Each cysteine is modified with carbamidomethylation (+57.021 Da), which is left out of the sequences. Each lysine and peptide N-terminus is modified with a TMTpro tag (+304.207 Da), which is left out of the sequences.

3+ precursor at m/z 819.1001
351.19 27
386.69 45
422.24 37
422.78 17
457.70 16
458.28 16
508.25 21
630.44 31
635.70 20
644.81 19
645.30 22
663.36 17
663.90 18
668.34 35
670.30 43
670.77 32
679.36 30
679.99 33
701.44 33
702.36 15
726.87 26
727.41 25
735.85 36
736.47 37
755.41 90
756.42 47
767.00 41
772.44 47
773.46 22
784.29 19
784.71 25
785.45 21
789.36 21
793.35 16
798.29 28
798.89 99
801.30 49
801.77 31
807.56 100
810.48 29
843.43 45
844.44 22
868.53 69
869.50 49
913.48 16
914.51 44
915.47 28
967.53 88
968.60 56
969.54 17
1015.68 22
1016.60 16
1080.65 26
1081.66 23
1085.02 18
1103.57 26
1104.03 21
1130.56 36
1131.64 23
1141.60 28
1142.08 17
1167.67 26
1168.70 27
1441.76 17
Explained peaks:
* 755.41 = y6
* 967.53 = y8
* 868.53 = y7
* 968.60 = y8+i
* 869.50 = y7+i
* 756.42 = y6+i
* 772.44 = b7
* 843.43 = b8
* 914.51 = b9
* 1130.56 = b11
* 735.85 = b15-H2O^2
* 668.34 = y5
* 701.44 = b6
* 630.44 = b5
* 679.36 = b14-H2O^2
* 915.47 = b9+i
* 351.19 = b6^2
* 1167.67 = y10
* 1080.65 = y9
* 1131.64 = b11+i
* 645.30 = b13^2
* 844.44 = b8+i
* 773.46 = b7+i
* 785.45 = b16-H2O^2
* 1085.02 = b21^2
* 663.36 = y12^2
* 913.48 = y18^2
* 702.36 = b6+i
Candidate: GPGGGAAAATDGTSIVLSNEHLR (99%)
Mods: only the fixed ones | Calculated monoisotopic mass: 2454.2788 Da | Share of listed intensity explained: 49% | Bond coverage: 13 of 22 | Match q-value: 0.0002 | Protein match: alpha-mannosidase (KY5_6388c, A0A291QIR7) | Location: 663-685 | Stretches of unproven order: G1-G5, T10-D11, G12-T13, N19-H21, L22-R23

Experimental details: Derived from Streptomyces formicae. Experimental condition: material: whole-cell biomass; medium: SFM agar; time: 5 days growth. The enzyme used for digestion was trypsin. Measured on Orbitrap Eclipse (CID). MS2 resolution: low (0.5 m/z tolerance).